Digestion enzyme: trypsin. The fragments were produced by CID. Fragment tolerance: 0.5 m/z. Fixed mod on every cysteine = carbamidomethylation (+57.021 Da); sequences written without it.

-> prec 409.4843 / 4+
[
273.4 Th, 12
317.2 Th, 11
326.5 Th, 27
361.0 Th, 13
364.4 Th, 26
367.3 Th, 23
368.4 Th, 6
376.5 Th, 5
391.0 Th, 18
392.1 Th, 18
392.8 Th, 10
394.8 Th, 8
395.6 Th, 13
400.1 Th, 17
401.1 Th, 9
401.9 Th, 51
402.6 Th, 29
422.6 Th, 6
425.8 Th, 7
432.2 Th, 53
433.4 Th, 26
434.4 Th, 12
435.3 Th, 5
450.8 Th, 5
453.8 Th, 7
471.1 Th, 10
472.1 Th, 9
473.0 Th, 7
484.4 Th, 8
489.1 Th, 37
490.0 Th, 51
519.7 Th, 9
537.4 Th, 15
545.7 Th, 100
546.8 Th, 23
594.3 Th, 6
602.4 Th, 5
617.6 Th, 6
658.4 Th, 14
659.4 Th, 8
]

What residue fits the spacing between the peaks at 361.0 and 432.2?
That is a gap of 71.2, so it matches alanine (A) (residue mass 71.0).

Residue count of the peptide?
A total of 15 residues.

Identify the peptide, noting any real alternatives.
AGRHCAVPQLIATLK
Probability correct: 0.99
Also possible: n/a

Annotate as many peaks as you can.
361.0,y3
364.4,b10^3
401.9,b11^3
432.2,y4
489.1,b9^2
545.7,b10^2
602.4,b11^2
658.4,y6
659.4,y6 iso1

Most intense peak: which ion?
Peak m/z 545.7 -> b10^2: the first 10 residues (AGRHCAVPQL), charge 2+.

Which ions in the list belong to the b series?
b9, b10 and b11.

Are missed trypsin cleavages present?
Yes: after R3 (1 in all).

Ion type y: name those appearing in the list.
y3, y4 and y6.